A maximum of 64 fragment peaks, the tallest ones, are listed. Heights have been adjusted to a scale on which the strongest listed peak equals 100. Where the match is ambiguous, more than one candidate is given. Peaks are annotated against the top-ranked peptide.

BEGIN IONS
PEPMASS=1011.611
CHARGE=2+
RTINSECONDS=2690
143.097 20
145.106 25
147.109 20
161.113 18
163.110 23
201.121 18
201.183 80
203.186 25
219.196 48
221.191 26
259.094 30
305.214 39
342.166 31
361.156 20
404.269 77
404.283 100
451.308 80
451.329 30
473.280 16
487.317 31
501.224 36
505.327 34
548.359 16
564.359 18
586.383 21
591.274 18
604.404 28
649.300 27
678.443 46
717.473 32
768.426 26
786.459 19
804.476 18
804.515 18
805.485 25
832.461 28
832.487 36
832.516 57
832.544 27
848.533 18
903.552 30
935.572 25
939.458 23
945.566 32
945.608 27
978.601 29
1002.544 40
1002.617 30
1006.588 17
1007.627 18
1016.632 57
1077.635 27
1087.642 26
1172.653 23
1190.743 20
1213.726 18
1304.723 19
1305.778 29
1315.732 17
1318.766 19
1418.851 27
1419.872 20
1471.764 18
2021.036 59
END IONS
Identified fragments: y1 at 451.308; y3 at 678.443; y5 at 848.533; y6 at 935.572; y7 at 1006.588; y8 at 1077.635; y9 at 1190.743; y10 at 1305.778; y11 at 1418.851; b1 at 404.283; b2 at 505.327; b3 at 604.404; b4 at 717.473; b5 at 832.516; b6 at 945.608; b7 at 1016.632; b8 at 1087.642; b2-H2O at 487.317; b3-H2O at 586.383; b10-H2O at 1213.726; a5 at 804.515; prec-H2O 2+ at 1002.617; intact tag at 305.214; y11 iso1 at 1419.872
Best hit: [+304.2054]-VTVLDLAASGINLK[+304.2054] (very strong)
Intensity explained: 42% | Backbone bonds with an ion: 11 of 13 | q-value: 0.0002 | Species: Arachis hypogaea | Observed mass: 2021.207 Da | Order taken from the database: G10-I11, N12-L13

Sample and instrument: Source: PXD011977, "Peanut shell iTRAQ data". The analysed material came from Arachis hypogaea. Conditions of this sample: run type: fraction series; material: shell; extract: high-pH reversed-phase peptide fraction; itraq channels: mixed treatment conditions. Digest: trypsin. The instrument was TripleTOF 5600.